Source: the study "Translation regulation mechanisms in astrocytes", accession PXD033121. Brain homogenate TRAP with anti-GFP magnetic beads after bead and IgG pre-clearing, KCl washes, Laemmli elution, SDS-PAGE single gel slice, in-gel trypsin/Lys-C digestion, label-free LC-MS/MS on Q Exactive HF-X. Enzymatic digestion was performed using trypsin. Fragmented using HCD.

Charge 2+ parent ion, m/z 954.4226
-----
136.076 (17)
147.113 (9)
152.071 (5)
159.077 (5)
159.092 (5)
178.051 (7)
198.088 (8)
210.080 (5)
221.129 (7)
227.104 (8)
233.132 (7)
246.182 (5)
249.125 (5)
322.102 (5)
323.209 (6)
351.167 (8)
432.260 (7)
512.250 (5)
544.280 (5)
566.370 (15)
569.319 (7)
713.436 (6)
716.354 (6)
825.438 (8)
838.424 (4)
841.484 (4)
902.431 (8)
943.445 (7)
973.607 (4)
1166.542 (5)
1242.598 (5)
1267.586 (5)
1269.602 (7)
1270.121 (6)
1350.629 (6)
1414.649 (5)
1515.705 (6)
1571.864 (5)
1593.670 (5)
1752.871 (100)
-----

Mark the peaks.
147.11	y1 +K
246.18	y2 +V
432.26	y3 +W
569.32	y4 +H
716.35	y5 +M[Oxidation]
902.43	y6 +W
159.08	b2 +AS
198.09	b3-H2O
136.08	immonium Y
159.09	immonium W

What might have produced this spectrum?
ASGYTFTDYWM[Oxidation]HWVK
ID confidence: 98%

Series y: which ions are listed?
y1, y2, y3, y4, y5 and y6.